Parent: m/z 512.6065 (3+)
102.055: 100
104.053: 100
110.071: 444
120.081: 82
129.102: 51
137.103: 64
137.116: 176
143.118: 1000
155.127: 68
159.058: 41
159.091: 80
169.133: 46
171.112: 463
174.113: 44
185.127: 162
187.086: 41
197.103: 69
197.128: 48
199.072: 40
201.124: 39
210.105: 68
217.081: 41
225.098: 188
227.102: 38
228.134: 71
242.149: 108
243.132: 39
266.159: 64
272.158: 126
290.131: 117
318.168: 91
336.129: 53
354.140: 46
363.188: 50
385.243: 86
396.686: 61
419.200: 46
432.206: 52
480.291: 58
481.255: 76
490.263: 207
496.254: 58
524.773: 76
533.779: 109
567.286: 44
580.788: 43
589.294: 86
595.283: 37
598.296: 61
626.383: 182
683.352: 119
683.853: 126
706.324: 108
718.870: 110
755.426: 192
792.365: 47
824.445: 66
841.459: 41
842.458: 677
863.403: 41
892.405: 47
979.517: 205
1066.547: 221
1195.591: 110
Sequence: VAGIESHSELQISR[+10.0083] [0.99]
Modified residues: a heavy SILAC label on R14; Monoisotopic mass: 1534.7979 Da; Mass error: -0.1 ppm; Intensity explained: 75%; Bond coverage: 12 of 13; Source protein: Nuclear mitotic apparatus protein 1 (NUMA1, Q14980); Residues: 856-869; Organism: Homo sapiens
Peak labels: {"imm. E": 102.06, "imm. H": 110.07, "a2+": 143.12, "b2+": 171.11, "y1+": 185.13, "internal SH-CO": 197.10, "internal ES-H2O": 199.07, "internal IS": 201.12, "internal ES": 217.08, "internal SH": 225.10, "b3+": 228.13, "internal LQ": 242.15, "internal IE": 243.13, "y2+": 272.16, "internal ESH-H2O": 336.13, "internal ESH": 354.14, "y3+": 385.24, "y8-H2O++": 481.26, "y8++": 490.26, "y9-H2O++": 524.77, "y9++": 533.78, "b11-H2O++": 567.29, "y10-H2O++": 589.29, "y10++": 598.30, "y5+": 626.38, "y12++": 683.35, "y12++ isotope": 683.85, "y13++": 718.87, "y6+": 755.43, "y7-H2O+": 824.45, "y7+": 842.46, "y8+": 979.52, "y9+": 1066.55, "y10+": 1195.59}

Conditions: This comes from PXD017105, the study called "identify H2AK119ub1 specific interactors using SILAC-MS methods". Species: Homo sapiens. The sample: strain: HEK293T; material: nuclear extract pull-down; extract: mononucleosome pull-down, in-gel digest; bait: H2AK119ub1 mononucleosome and unmodified H2A mononucleosome mixed. Proteolytic enzyme: trypsin. The measurements used Q Exactive as the mass spectrometer and HCD for fragmentation.